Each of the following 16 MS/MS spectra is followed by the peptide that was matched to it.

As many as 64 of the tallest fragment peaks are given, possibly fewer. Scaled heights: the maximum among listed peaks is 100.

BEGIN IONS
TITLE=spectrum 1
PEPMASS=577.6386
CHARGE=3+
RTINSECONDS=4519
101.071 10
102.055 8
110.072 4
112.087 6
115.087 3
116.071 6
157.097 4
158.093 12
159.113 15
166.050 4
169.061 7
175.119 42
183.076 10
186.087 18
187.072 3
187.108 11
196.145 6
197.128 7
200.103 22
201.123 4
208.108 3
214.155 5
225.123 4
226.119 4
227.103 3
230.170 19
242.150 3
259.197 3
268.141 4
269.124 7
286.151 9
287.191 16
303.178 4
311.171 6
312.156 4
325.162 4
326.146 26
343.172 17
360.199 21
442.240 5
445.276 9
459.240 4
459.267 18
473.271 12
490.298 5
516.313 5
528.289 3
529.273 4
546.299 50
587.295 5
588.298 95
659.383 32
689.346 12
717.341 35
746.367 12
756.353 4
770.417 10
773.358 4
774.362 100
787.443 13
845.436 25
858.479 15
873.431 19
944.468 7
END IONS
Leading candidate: (+229.16)-GWDEGVAQLSVGQR
How sure: 99%
Elemental formula: C72[13C]4H120N21[15N]O24
Fragment matches:
175.119 y1
303.178 y2
360.199 y3
459.267 y4
546.299 y5
659.383 y6
787.443 y7
858.479 y8
287.191 b1
473.271 b2
588.298 b3
717.341 b4
774.362 b5
873.431 b6
944.468 b7
158.093 y1-NH3
286.151 y2-NH3
343.172 y3-NH3
442.240 y4-NH3
528.289 y5-H2O
529.273 y5-NH3
770.417 y7-NH3
756.353 b5-H2O
259.197 a1
445.276 a2
689.346 a4
746.367 a5
845.436 a6
157.097 internal GV
159.113 internal SV-CO
169.061 internal EG-H2O
186.087 internal GQ
187.072 internal EG
187.108 internal SV
200.103 internal AQ
201.123 internal LS
214.155 internal QL-CO
242.150 internal QL
101.071 Imm-Q
102.055 Imm-E
112.087 Imm-R-NH3
230.170 cleaved tag

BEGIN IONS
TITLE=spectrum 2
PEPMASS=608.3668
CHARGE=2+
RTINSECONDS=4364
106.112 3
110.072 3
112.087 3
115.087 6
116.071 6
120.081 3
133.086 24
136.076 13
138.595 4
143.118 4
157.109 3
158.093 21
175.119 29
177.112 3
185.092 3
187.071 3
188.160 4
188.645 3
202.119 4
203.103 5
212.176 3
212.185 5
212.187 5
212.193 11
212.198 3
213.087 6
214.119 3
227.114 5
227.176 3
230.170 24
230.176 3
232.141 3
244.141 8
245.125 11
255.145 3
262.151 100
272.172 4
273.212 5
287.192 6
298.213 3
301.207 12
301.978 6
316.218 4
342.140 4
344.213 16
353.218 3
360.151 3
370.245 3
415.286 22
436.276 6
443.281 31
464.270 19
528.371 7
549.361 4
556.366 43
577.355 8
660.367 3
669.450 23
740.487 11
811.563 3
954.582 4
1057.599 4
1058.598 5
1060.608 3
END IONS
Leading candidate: (+229.16)-GGVLLAVDSR
How sure: 99%
Elemental formula: C50[13C]4H95N14[15N]O16
Fragment matches:
175.119 y1
262.151 y2
660.367 y6
287.192 b1
344.213 b2
443.281 b3
556.366 b4
669.450 b5
740.487 b6
954.582 b8
157.109 y1-H2O
158.093 y1-NH3
244.141 y2-H2O
245.125 y2-NH3
360.151 y3-NH3
316.218 a2
415.286 a3
528.371 a4
227.176 internal LL
298.213 internal LLA
112.087 Imm-R-NH3
230.170 cleaved tag

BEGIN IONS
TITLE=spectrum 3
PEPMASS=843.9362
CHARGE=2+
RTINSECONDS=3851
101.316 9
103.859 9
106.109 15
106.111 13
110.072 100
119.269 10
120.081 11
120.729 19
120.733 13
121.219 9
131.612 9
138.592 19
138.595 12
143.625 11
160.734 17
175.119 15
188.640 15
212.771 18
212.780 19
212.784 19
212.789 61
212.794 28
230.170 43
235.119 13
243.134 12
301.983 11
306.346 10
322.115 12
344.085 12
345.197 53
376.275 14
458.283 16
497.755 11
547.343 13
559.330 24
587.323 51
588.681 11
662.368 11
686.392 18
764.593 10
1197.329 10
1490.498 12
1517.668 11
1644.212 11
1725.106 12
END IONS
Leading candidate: (+229.16)-DLEVQHPTESFR
How sure: 90%
Elemental formula: C71[13C]4H116N19[15N]O24
Fragment matches:
175.119 y1
345.197 b1
458.283 b2
587.323 b3
686.392 b4
559.330 a3
110.072 Imm-H
120.081 Imm-F
230.170 cleaved tag

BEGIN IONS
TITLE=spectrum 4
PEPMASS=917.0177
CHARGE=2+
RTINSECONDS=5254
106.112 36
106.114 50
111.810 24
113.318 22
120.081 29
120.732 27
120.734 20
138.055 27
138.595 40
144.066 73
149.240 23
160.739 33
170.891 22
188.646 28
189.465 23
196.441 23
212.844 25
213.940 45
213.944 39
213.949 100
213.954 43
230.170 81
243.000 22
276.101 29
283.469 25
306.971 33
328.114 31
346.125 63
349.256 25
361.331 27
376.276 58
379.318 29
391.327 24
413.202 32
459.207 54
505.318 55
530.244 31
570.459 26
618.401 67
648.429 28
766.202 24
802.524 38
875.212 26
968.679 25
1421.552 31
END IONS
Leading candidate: (+42.01)-TSDIAM(+15.99)QLIAILEK(+229.16)
How sure: 99%
Elemental formula: C78[13C]4H142N17[15N]O26S
Fragment matches:
376.276 y1
505.318 y2
618.401 y3
802.524 y5
144.066 b1
346.125 b3
459.207 b4
530.244 b5
328.114 b3-H2O
230.170 cleaved tag

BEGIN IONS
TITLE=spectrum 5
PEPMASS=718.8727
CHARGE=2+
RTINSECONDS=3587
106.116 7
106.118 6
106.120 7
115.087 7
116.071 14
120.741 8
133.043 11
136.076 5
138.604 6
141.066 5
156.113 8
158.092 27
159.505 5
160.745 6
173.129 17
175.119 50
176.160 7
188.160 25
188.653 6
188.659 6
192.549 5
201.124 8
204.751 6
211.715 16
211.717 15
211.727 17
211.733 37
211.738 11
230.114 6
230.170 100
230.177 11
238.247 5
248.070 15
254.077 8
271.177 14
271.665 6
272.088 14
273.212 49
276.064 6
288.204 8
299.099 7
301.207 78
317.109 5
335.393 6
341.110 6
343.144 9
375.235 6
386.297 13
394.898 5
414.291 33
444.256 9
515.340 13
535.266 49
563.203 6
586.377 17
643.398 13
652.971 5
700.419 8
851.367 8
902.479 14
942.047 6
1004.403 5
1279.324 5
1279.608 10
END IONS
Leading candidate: (+229.16)-AITAGGSDC(+57.02)SLR
How sure: 99%
Elemental formula: C55[13C]4H102N17[15N]O21S
Fragment matches:
175.119 y1
288.204 y2
375.235 y3
535.266 y4
851.367 y8
301.207 b1
414.291 b2
515.340 b3
586.377 b4
643.398 b5
700.419 b6
902.479 b8
158.092 y1-NH3
271.177 y2-NH3
273.212 a1
386.297 a2
173.129 internal SL-CO
201.124 internal SL
230.114 internal TAG
248.070 internal C(+57.02)S
276.064 internal DC(+57.02)
317.109 internal GGSD
133.043 Imm-C(cam)
230.170 cleaved tag

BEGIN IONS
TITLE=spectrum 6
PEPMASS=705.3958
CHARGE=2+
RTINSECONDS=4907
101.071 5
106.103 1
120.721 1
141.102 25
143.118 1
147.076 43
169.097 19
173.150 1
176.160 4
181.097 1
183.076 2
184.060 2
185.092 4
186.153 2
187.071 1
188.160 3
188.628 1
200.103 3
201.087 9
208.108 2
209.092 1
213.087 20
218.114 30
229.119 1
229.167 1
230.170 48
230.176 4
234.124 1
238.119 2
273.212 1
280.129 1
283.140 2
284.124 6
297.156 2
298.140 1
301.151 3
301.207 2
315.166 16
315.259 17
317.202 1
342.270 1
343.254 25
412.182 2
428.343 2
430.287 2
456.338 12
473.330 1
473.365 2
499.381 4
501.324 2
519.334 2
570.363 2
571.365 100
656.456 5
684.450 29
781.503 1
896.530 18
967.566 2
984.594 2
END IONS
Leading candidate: (+229.16)-ILDLPDAQPAQ
How sure: 99%
Elemental formula: C60[13C]4H105N14[15N]O20
Fragment matches:
147.076 y1
218.114 y2
315.166 y3
343.254 b1
456.338 b2
571.365 b3
684.450 b4
781.503 b5
896.530 b6
967.566 b7
200.103 y2-H2O
201.087 y2-NH3
297.156 y3-H2O
298.140 y3-NH3
315.259 a1
428.343 a2
656.456 a4
141.102 internal PA-CO
169.097 internal PA
185.092 internal PD-CO
187.071 internal DA
213.087 internal PD
229.119 internal LD
284.124 internal PDA
412.182 internal PDAQ
101.071 Imm-Q
230.170 cleaved tag

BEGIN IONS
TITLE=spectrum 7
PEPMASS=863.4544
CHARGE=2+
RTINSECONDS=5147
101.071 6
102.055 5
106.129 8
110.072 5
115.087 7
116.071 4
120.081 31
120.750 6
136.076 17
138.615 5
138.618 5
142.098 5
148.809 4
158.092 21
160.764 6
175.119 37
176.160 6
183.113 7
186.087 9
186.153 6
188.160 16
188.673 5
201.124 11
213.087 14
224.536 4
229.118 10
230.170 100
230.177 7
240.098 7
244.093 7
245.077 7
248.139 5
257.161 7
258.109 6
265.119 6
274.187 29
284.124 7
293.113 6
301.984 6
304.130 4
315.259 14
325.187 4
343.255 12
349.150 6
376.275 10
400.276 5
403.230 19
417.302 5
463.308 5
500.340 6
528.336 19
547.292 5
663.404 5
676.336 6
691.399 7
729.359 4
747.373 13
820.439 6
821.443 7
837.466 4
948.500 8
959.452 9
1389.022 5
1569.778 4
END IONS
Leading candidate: (+229.16)-IGQYEQFLDEVR
How sure: 99%
Elemental formula: C75[13C]4H121N18[15N]O24
Fragment matches:
175.119 y1
274.187 y2
403.230 y3
343.255 b1
400.276 b2
528.336 b3
691.399 b4
820.439 b5
948.500 b6
158.092 y1-NH3
257.161 y2-NH3
315.259 a1
500.340 a3
663.404 a4
349.150 internal GQY
101.071 Imm-Q
102.055 Imm-E
120.081 Imm-F
136.076 Imm-Y
230.170 cleaved tag

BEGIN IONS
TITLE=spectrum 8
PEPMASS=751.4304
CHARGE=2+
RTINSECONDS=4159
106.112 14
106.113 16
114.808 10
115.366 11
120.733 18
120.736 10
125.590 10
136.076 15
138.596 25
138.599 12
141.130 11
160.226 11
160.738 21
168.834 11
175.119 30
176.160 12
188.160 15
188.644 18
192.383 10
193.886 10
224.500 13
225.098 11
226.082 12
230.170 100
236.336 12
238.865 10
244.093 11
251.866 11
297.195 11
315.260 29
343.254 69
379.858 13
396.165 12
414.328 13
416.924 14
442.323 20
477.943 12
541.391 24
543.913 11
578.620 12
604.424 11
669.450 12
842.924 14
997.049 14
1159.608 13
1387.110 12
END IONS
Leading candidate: (+229.16)-LVVQNELSNTR
How sure: 98%
Elemental formula: C61[13C]4H113N18[15N]O21
Fragment matches:
175.119 y1
1159.608 y10
343.254 b1
442.323 b2
541.391 b3
669.450 b4
315.260 a1
414.328 a2
230.170 cleaved tag

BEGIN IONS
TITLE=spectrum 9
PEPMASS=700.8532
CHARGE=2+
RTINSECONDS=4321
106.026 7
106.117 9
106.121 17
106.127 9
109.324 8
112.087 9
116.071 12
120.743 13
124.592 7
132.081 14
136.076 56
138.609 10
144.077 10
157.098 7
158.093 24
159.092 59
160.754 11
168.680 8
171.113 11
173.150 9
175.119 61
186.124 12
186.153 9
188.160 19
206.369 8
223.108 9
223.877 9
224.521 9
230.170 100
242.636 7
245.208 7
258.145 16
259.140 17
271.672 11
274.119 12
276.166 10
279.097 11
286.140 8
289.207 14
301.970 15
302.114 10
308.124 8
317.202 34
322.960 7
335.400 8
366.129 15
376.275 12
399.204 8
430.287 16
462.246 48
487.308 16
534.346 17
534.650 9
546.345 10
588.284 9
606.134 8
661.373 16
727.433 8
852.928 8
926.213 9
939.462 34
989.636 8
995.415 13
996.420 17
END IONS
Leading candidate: (+229.16)-SLGSSYDWTR
How sure: 99%
Elemental formula: C59[13C]4H94N15[15N]O20
Fragment matches:
175.119 y1
276.166 y2
462.246 y3
317.202 b1
430.287 b2
487.308 b3
661.373 b5
939.462 b7
158.093 y1-NH3
259.140 y2-NH3
289.207 a1
258.145 internal LGS
366.129 internal SYD
112.087 Imm-R-NH3
136.076 Imm-Y
159.092 Imm-W
230.170 cleaved tag

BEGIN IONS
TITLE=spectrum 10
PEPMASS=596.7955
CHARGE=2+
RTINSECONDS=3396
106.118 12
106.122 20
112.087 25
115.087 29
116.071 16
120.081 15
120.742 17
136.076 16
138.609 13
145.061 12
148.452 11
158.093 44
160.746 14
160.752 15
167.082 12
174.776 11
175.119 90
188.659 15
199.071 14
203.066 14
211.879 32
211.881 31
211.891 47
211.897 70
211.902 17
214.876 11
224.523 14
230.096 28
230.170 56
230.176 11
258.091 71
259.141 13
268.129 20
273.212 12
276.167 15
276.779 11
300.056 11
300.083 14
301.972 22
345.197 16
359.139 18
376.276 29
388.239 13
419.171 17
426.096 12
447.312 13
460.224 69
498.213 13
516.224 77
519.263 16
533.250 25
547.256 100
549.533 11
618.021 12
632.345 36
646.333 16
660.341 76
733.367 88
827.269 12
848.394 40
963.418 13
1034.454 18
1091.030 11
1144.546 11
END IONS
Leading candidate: (+229.16)-DDSLPC(+57.02)TR
How sure: 99%
Elemental formula: C45[13C]4H82N13[15N]O18S
Fragment matches:
175.119 y1
276.167 y2
533.250 y4
646.333 y5
733.367 y6
848.394 y7
345.197 b1
460.224 b2
547.256 b3
660.341 b4
158.093 y1-NH3
259.141 y2-NH3
419.171 y3-NH3
516.224 y4-NH3
519.263 a3
632.345 a4
203.066 internal DS
230.096 internal PC(+57.02)-CO
258.091 internal PC(+57.02)
359.139 internal PC(+57.02)T
112.087 Imm-R-NH3
230.170 cleaved tag

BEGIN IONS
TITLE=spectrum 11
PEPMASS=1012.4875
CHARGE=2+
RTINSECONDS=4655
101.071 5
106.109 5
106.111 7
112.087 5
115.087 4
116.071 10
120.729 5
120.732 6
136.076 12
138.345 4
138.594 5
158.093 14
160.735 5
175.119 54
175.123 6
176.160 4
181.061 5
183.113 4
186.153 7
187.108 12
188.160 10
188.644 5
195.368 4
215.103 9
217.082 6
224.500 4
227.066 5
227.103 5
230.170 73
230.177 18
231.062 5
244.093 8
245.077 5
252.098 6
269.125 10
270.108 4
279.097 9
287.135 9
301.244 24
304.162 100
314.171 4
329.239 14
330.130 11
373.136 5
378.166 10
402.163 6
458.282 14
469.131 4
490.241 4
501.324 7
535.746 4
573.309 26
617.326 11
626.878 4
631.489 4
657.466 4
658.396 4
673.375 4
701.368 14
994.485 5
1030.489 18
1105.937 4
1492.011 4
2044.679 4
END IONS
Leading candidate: (+229.16)-VEDQVDDVYDVVDER
How sure: 99%
Elemental formula: C83[13C]4H135N20[15N]O34
Fragment matches:
175.119 y1
304.162 y2
617.326 y5
994.485 y8
329.239 b1
458.282 b2
573.309 b3
701.368 b4
1030.489 b7
158.093 y1-NH3
287.135 y2-NH3
402.163 y3-NH3
301.244 a1
673.375 a4
187.108 internal VD-CO
215.103 internal VD
217.082 internal ED-CO
227.066 internal ED-H2O
231.062 internal DD
244.093 internal DQ
245.077 internal ED
279.097 internal YD
314.171 internal DVV
330.130 internal VDD
373.136 internal EDQ
378.166 internal DVY
101.071 Imm-Q
112.087 Imm-R-NH3
136.076 Imm-Y
230.170 cleaved tag

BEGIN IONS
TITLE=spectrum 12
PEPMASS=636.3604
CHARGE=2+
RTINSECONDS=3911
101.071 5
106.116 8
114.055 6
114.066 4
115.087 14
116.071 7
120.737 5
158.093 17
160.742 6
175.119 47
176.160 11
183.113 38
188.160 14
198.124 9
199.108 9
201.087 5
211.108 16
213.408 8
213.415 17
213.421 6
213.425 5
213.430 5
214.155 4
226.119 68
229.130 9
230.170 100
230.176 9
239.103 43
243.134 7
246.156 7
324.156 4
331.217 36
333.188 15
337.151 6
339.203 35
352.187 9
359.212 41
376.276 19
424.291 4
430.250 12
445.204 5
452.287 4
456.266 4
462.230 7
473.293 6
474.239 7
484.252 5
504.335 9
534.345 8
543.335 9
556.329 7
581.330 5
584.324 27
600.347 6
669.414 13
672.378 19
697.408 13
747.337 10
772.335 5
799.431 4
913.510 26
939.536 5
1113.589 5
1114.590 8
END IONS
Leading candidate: (+229.16)-EPQLIESAR
How sure: 99%
Elemental formula: C52[13C]4H95N14[15N]O18
Fragment matches:
175.119 y1
246.156 y2
333.188 y3
462.230 y4
913.510 y8
359.212 b1
456.266 b2
584.324 b3
697.408 b4
939.536 b6
158.093 y1-NH3
229.130 y2-NH3
445.204 y4-NH3
799.431 y7-NH3
331.217 a1
556.329 a3
669.414 a4
339.203 internal PQL
452.287 internal PQLI
581.330 internal PQLIE
101.071 Imm-Q
230.170 cleaved tag

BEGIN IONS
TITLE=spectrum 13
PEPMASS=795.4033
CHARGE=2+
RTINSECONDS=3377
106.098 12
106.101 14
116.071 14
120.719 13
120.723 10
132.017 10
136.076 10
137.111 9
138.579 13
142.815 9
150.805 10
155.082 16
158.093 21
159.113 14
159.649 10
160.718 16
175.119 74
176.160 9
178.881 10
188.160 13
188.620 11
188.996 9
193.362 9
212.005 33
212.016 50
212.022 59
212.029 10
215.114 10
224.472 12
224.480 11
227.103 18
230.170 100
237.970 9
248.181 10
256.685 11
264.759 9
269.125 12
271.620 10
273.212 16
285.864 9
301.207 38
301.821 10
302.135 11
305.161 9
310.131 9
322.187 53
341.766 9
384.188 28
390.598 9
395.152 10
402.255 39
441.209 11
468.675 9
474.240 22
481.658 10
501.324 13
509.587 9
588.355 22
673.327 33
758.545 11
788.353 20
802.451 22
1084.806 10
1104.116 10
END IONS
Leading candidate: (+229.16)-ATVSVDDSQGPER
How sure: 99%
Elemental formula: C62[13C]4H109N18[15N]O26
Fragment matches:
175.119 y1
673.327 y6
788.353 y7
301.207 b1
402.255 b2
501.324 b3
588.355 b4
802.451 b6
158.093 y1-NH3
384.188 y3-NH3
441.209 y4-NH3
273.212 a1
302.135 internal SVD
230.170 cleaved tag

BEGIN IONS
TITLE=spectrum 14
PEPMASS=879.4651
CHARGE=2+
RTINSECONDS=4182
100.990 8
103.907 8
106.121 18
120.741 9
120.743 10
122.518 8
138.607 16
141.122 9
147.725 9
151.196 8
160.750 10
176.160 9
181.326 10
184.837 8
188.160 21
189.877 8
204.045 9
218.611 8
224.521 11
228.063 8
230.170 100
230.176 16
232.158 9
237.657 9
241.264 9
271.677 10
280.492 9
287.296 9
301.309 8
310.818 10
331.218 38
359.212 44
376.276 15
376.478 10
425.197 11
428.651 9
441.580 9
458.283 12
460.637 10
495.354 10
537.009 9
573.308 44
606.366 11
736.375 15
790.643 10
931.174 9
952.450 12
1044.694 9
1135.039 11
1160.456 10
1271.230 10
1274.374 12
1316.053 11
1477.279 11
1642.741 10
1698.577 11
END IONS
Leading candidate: (+229.16)-EVDYTDSLTEK(+229.16)
How sure: 99%
Elemental formula: C71[13C]8H126N14[15N]2O28
Fragment matches:
376.276 y1
606.366 y3
359.212 b1
458.283 b2
573.308 b3
736.375 b4
952.450 b6
331.218 a1
230.170 cleaved tag

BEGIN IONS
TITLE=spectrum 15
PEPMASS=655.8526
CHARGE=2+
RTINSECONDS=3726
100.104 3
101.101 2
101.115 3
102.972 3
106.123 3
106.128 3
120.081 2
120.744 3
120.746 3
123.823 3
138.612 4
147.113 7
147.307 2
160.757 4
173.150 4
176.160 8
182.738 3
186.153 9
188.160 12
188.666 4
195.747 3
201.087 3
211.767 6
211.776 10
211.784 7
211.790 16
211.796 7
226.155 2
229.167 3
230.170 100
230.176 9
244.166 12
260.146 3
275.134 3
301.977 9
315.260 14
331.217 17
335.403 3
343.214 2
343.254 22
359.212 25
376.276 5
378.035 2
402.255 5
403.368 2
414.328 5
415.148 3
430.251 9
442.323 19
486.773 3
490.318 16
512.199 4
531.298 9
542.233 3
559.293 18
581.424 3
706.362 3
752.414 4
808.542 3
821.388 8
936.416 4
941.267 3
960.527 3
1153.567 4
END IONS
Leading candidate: (+229.16)-EAEFDNK(+229.16)
How sure: 99%
Elemental formula: C52[13C]8H93N11[15N]2O19
Fragment matches:
376.276 y1
490.318 y2
752.414 y4
359.212 b1
430.251 b2
559.293 b3
706.362 b4
821.388 b5
331.217 a1
402.255 a2
531.298 a3
120.081 Imm-F
230.170 cleaved tag

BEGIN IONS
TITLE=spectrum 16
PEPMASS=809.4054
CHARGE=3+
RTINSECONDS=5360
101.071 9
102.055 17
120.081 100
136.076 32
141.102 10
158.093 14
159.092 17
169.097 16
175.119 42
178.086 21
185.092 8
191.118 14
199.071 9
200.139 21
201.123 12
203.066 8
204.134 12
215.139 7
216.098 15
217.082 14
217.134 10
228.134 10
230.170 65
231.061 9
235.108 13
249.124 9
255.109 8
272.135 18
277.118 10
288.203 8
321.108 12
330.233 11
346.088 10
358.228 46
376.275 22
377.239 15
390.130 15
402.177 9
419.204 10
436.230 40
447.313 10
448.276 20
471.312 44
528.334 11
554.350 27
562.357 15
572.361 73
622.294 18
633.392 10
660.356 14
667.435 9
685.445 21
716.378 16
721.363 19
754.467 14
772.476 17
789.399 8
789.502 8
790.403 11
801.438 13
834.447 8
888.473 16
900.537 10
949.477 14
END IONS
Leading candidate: (+229.16)-QLTISQAFEDDDIVADFNR
How sure: 99%
Elemental formula: C103[13C]4H165N26[15N]O37
Fragment matches:
175.119 y1
436.230 y3
622.294 y5
721.363 y6
834.447 y7
949.477 y8
358.228 b1
471.312 b2
572.361 b3
685.445 b4
772.476 b5
900.537 b6
158.093 y1-NH3
272.135 y2-NH3
419.204 y3-NH3
554.350 b3-H2O
667.435 b4-H2O
754.467 b5-H2O
330.233 a1
201.123 internal IS
203.066 internal DD-CO
215.139 internal LT
216.098 internal SQ
231.061 internal DD
249.124 internal FE-CO
277.118 internal FE
346.088 internal DDD
101.071 Imm-Q
102.055 Imm-E
120.081 Imm-F
230.170 cleaved tag

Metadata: The material is from Drosophila melanogaster. iPOND (isolation of proteins on nascent DNA) coupled to TMT quantitative proteomics was used to identify replication fork-associated proteins in post-MZT Drosophila embryos and cultured S2 cells. EdU pulse-labelled samples were compared with thymidine chase controls across biological replicates multiplexed in one TMT experiment per system. Conditions of this sample: material: whole embryos; time: 3-5 h after egg laying (post-MZT); extract: iPOND streptavidin pull-down of EdU-labelled nascent chromatin; multiplexed conditions: EdU pulse and thymidine chase replicates. Protein cleavage by trypsin. Spectra were acquired by HCD fragmentation.